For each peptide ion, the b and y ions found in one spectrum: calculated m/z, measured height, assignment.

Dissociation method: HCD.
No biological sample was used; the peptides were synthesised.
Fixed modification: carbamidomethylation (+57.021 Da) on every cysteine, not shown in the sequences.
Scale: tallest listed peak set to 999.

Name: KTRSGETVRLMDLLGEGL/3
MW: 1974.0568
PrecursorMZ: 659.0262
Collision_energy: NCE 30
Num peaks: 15
132.10 280 y1
189.12 509 y2
318.17 20 y3
375.19 60 y4
488.27 30 y5
508.29 20 b9++
630.35 40 b11++
658.87 90 y12++
659.35 290 b6
687.86 430 b12++
744.40 529 b13++
800.95 779 b14++
829.46 629 b15++
893.98 999 b16++
922.49 410 b17++

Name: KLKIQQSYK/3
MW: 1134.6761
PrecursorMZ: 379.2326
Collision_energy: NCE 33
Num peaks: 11
147.11 687 y1
242.19 406 b2
306.22 62 b5++
310.18 312 y2
397.21 406 y3
447.76 406 y7++
504.30 219 y8++
525.27 281 y4
653.33 343 y5
766.41 999 y6
894.50 156 y7

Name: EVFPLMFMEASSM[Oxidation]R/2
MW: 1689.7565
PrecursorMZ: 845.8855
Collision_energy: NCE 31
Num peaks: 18
175.12 140 y1
229.12 789 b2
376.19 100 b3
409.19 120 y3
473.24 40 b4
496.22 190 y4
567.26 320 y5
586.32 50 b5
658.30 749 y11++
696.30 380 y6
717.36 60 b6
731.83 549 y12++
827.34 639 y7
974.41 999 y8
1105.45 869 y9
1218.53 330 y10
1315.58 889 y11
1462.65 70 y12

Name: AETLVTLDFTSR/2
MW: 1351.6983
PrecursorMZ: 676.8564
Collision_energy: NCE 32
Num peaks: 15
175.12 60 y1
201.09 230 b2
262.15 40 y2
302.13 300 b3
363.20 40 y3
415.22 90 b4
510.27 230 y4
514.29 30 b5
615.33 10 b6
625.29 240 y5
738.38 240 y6
839.43 999 y7
938.49 649 y8
1051.58 140 y9
1152.63 150 y10

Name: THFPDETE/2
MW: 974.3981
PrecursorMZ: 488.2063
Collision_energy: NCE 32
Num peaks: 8
148.06 809 y1
239.11 659 b2
249.11 380 y2
386.18 999 b3
414.68 30 b7++
598.26 220 b5
727.30 350 b6
828.35 80 b7